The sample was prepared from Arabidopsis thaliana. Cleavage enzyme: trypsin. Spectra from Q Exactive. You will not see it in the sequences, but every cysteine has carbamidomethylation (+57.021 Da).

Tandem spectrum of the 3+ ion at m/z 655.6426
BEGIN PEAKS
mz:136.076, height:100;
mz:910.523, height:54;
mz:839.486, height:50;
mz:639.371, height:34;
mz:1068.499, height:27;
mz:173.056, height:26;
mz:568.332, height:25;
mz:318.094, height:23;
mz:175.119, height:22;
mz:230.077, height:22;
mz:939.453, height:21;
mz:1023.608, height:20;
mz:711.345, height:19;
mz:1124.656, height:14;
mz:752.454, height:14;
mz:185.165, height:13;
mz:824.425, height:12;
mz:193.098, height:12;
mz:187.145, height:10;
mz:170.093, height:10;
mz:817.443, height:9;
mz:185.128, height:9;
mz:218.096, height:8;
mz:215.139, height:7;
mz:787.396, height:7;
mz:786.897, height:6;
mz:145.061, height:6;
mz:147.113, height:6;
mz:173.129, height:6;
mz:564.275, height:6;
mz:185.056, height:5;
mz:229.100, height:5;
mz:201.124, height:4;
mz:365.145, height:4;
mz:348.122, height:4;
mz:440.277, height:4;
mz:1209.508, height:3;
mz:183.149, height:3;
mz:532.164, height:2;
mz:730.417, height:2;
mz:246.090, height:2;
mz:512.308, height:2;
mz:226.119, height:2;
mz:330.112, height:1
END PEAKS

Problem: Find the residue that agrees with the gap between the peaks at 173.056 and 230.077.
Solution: The spacing of 57.021 matches glycine (G), whose residue mass is 57.021.

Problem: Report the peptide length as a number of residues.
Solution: The peptide has 19 residues.

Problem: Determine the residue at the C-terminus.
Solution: It is arginine (R).

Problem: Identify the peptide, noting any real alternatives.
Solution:
  DGGYSDDMTLASLAGAHKR	99%

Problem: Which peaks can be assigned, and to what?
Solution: imm. Y = 136.076, a2 = 145.061, b2 = 173.056, internal SL-CO = 173.129, y1 = 175.119, internal LA = 185.128, internal TL-CO = 187.145, internal SL = 201.124, internal TL = 215.139, b3 = 230.077, internal SDD = 318.094, internal DMT-H2O = 330.112, internal DMT = 348.122, internal GGYS = 365.145, y3 = 440.277, y10^2 = 512.308, y5 = 568.332, y6 = 639.371, y7 = 752.454, y15^2 = 786.897, y15^2+i = 787.396, y8 = 839.486, y9 = 910.523, y10 = 1023.608, y11 = 1124.656

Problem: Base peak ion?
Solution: That's imm. Y at m/z 136.076, in other words the immonium ion of tyrosine.

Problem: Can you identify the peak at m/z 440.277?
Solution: The identity of the m/z 440.277 peak is y3: the last 3 residues (HKR), charge 1+.

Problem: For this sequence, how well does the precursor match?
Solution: Since the calculated m/z is 655.6425, the error works out to +0.1 ppm.

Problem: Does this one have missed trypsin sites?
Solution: 1, after K18.